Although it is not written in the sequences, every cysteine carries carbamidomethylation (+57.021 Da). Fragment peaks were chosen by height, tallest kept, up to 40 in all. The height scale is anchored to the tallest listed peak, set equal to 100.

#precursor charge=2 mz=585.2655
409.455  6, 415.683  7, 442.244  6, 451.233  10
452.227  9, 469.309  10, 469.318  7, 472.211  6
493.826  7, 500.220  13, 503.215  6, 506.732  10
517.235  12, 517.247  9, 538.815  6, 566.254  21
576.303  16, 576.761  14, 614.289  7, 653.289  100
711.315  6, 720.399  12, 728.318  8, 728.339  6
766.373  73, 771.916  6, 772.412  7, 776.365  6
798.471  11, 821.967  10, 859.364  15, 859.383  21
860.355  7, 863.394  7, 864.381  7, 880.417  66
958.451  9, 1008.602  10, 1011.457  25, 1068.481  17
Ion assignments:
451.233	y3 +FER
566.254	y4 +D
653.289	y5 +S
766.373	y6 +L
880.417	y7 +N
1011.457	y8 +M
1068.481	y9 +G
517.247	b5
863.394	y7-17
500.220	b5-17
576.761	p-17(2+)
Top hit: TGMNLSDFER - 0.99
Chemical formula: C48H76N14O18S
Explained intensity: 58%
Backbone bonds with an ion: 7 of 9
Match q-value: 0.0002
From protein: 3-ketoacyl-CoA thiolase (NEF87_001581, A0ABY6HP46)
Position in protein: 389-398
Neutral mass: 1168.516 Da

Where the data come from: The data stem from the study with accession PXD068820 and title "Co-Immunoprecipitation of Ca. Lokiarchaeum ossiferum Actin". Species of origin: Candidatus Lokiarchaeum ossiferum. Experimental condition: material: formaldehyde-crosslinked cell lysate; treatment: anti-Lokiactin antibody pull-down; extract: immunoprecipitation, on-bead digest. Digestion enzyme: trypsin. The instrument used was timsTOF HT.